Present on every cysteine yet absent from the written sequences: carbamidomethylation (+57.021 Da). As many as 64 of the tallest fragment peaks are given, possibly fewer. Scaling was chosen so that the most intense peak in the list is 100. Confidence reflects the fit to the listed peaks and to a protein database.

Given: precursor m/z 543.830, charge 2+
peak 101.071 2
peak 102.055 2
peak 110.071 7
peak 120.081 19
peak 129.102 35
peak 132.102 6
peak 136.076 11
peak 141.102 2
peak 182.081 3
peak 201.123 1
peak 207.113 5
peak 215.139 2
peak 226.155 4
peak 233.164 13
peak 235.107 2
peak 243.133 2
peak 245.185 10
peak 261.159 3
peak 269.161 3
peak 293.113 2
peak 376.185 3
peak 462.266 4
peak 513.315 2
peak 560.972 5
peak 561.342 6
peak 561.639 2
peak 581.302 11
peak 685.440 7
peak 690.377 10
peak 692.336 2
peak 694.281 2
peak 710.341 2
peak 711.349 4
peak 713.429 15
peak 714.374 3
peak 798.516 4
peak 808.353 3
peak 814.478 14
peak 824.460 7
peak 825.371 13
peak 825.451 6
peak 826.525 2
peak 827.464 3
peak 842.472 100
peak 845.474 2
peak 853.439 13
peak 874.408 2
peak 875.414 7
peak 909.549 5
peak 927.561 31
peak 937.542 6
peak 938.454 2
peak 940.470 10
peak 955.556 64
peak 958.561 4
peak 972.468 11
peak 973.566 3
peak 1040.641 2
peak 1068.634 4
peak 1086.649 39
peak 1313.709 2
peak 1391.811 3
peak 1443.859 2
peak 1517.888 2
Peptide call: KLRDSLELL 0.99
Mods: none; Cleavages seen: 6 of 8; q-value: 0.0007; From protein: Probable ATP-dependent RNA helicase DDX56 (DDX56, Q9NY93); Neutral mass: 1085.645 Da; Order not shown by the fragments: R3-D4, S5-L6
Explained peaks: imm(E) = 102.06, y_1 = 132.10, y_2 = 245.19, b_4 = 513.32, a_6 = 685.44, b_6 = 713.43, a_7 = 814.48, b_7-H2O = 824.46, b_7-NH3 = 825.45, y_7-H2O = 827.46, b_7 = 842.47, y_7 = 845.47, a_8 = 927.56, b_8-H2O = 937.54, b_8 = 955.56, y_8 = 958.56, precursor = 1086.65

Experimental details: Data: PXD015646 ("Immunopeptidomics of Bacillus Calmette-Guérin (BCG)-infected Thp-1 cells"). Conditions of this sample: organism: Homo sapiens infected with Mycobacterium bovis BCG; strain: THP-1; material: macrophage-like cells (PMA-differentiated); treatment: infection with BCG-GFP; extract: HLA class I-bound peptides (W6/32 immunoprecipitation); fraction: pooled even HPLC fractions. Prep note: protease digestion skipped. Data acquired on Orbitrap Fusion Lumos.